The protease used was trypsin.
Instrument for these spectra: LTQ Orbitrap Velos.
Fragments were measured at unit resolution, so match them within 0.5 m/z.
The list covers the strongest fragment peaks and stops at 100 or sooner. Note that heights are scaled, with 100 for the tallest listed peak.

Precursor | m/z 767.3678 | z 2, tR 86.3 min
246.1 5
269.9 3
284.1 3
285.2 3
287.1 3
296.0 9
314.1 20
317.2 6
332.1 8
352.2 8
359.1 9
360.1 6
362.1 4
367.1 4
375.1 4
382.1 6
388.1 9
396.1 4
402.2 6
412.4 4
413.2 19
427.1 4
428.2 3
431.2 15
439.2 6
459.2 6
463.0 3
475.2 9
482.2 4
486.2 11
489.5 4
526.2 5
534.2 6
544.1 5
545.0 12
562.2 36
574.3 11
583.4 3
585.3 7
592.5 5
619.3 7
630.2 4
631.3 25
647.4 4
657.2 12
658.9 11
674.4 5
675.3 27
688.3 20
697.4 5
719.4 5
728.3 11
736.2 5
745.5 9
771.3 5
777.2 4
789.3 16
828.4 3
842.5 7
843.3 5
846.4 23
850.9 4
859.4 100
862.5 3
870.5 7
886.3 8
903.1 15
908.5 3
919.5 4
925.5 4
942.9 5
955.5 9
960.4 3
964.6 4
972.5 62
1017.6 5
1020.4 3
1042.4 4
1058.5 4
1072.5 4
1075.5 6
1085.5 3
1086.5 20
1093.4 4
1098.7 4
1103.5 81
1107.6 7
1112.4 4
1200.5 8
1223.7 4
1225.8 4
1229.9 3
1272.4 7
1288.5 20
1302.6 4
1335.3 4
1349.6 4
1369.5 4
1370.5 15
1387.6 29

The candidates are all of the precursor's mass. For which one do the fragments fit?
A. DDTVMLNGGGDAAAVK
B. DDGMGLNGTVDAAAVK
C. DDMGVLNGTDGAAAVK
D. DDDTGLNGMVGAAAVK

DDTVMLNGGGDAAAVK, option A. Looking at matched b and y ions, we get 22 for A, 10 for B, 13 for C and 10 for D.

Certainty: near certain
Peak assignments: y2 (246.1), b3-18 (314.1), y3 (317.2), b3 (332.1), y4 (388.1), b4-18 (413.2), b4 (431.2), y5 (459.2), a5 (534.2), b5-18 (544.1), b5 (562.2), y6 (574.3), y7 (631.3), b6-18 (657.2), b6 (675.3), y8 (688.3), y9-17 (728.3), y9 (745.5), b7-18 (771.3), b7 (789.3), b8-18 (828.4), y10-17 (842.5), y10-17 13C (843.3), b8 (846.4), y10 (859.4), b9-17 (886.3), y11-17 (955.5), b10 (960.4), y11 (972.5), b11-17 (1058.5), b11 (1075.5), y12-18 (1085.5), y12-17 (1086.5), y12 (1103.5), b13-17 (1200.5), b14 (1288.5), b15-18 (1369.5), b15-17 (1370.5), b15 (1387.6)